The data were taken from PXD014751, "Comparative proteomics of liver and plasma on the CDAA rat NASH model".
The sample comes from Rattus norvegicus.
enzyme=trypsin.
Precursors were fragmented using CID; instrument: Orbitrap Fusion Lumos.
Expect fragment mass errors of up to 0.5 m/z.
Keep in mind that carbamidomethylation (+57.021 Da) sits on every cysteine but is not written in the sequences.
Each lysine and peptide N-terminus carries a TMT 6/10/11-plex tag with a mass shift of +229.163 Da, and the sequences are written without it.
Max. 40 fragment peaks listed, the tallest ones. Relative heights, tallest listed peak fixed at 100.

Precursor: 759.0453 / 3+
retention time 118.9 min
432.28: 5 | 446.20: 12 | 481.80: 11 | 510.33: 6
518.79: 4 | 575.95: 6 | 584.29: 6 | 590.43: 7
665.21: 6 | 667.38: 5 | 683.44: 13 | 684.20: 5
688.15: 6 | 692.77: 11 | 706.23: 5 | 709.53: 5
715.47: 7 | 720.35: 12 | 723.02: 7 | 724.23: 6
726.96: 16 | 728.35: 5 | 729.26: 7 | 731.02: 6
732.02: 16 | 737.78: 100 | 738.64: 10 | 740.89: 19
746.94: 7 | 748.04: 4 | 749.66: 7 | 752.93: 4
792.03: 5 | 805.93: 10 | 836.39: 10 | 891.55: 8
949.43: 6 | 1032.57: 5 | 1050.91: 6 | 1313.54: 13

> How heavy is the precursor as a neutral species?
By the relation M = (m/z − 1.00728) × 3, M is 2274.114 Da.

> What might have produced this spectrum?
1. IQLVAHAGCM(+15.99)IGNSSCGVR (confidence 99%)

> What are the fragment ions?
446.20 [b6++], 481.80 [b7++], 510.33 [b8++], 584.29 [b3], 590.43 [b9++], 665.21 [y6], 683.44 [b4], 692.77 [y13++], 720.35 [b11++], 805.93 [b13++], 836.39 [y8], 891.55 [b6], 949.43 [y9], 1050.91 [b18++], 1313.54 [y12]

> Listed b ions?
b3, b4, b6, b7, b8, b9, b11, b13 and b18.

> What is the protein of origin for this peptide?
Bifunctional UDP-N-acetylglucosamine 2-epimerase/N-acetylmannosamine kinase (Gne, O35826), residues 288 to 306.